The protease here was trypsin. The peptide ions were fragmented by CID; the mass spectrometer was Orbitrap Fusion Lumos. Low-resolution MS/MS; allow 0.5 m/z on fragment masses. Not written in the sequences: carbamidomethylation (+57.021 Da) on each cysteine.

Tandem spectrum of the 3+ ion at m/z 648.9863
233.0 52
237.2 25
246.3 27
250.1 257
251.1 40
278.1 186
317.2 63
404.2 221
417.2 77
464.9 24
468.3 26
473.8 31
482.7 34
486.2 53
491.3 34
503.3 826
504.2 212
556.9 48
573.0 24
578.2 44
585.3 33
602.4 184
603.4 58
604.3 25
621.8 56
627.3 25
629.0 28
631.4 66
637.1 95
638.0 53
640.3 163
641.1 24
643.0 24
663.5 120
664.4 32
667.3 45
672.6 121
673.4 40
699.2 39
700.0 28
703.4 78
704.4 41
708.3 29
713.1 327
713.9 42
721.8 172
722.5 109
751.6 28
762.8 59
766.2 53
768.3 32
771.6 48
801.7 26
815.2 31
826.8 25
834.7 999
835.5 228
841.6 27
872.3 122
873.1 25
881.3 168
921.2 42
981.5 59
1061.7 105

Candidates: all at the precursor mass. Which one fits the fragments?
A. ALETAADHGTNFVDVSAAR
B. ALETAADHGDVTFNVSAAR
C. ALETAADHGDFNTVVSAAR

The answer is C, ALETAADHGDFNTVVSAAR. b and y ions with a match: 14 for A, 17 for B and 19 for C.

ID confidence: firm, 99%
Matched peaks: 246.3 y2, 317.2 y3, 404.2 y4, 468.3 b5-H2O, 486.2 b5, 491.3 b10²⁺, 503.3 y5, 504.2 y5+i, 602.4 y6, 603.4 y6+i, 621.8 b12²⁺, 637.1 y12²⁺, 663.5 b13-H2O²⁺, 672.6 b13²⁺, 703.4 y7, 704.4 y7+i, 713.1 b14-H2O²⁺, 881.3 y17²⁺, 981.5 b10